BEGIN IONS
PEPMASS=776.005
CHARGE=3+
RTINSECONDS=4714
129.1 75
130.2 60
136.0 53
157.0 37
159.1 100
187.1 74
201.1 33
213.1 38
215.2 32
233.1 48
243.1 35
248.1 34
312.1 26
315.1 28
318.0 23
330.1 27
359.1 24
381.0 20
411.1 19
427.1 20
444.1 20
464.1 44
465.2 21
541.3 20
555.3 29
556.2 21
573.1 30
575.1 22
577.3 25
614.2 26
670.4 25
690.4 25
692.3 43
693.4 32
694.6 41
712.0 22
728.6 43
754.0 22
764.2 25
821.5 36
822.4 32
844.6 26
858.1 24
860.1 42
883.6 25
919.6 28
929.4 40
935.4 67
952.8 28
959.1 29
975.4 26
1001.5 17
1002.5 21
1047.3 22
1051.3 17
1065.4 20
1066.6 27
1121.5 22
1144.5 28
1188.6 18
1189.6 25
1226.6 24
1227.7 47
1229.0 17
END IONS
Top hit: NSLEEWTTEDWNEDLSETK
Confidence: 99%
Calculated mass: 2324.9921 Da
Explained intensity: 32%
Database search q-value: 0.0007
Observed mass: 2324.993 Da
Explained peaks:
248.1,y2
464.1,y4
577.3,y5
692.3,y6
821.5,y7
411.1,y7^2
935.4,y8
1121.5,y9
315.1,b3
444.1,b4
573.1,b5
860.1,b7
975.4,b16^2
129.1,y1-H2O
359.1,y3-H2O
427.1,b4-NH3
159.1,Imm-W

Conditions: Taxonomy: Xenopus laevis. Sample conditions: material: egg extract; extract: biotinylated H3.3 N-terminal tail peptide pull-down, streptavidin beads. Proteolytic enzyme: trypsin. Precursors were fragmented using HCD; instrument: Orbitrap Fusion. Fragment m/z values are accurate only to about 0.5.